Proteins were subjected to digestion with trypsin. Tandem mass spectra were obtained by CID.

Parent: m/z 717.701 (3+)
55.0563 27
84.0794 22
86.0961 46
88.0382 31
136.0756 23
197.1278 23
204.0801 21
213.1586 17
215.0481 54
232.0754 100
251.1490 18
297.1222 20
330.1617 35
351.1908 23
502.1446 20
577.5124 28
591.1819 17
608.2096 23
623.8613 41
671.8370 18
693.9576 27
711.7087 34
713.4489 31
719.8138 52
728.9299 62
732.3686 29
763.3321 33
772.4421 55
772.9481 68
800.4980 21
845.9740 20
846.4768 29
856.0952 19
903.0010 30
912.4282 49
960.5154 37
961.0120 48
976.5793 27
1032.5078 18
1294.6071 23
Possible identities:
1. AC(cam)DNFSPIRDYVSPVAIVK - 90%
Backbone bonds with an ion: 8 of 18; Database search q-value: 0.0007; Measured neutral mass: 2150.081 Da; Residues whose order the peaks leave open: A1-C2, P7-I8, R9-V12, P14-K19
Fragment assignments: y7 = 713.4489 | y11++ = 623.8613 | y13++ = 728.9299 | y14++ = 772.4421 | y15++ = 845.9740 | y16++ = 903.0010 | y17++ = 960.5154 | b2 = 232.0754 | b5 = 608.2096 | b12++ = 719.8138 | b13++ = 763.3321 | b5-NH3 = 591.1819 | a2 = 204.0801 | precursor-H2O+++ = 711.7087 | internal PV = 197.1278 | internal IV = 213.1586 | immonium K-NH3 = 84.0794 | immonium L/I = 86.0961 | immonium D = 88.0382 | immonium Y = 136.0756 | y14++ iso1 = 772.9481 | y15++ iso1 = 846.4768 | y17++ iso1 = 961.0120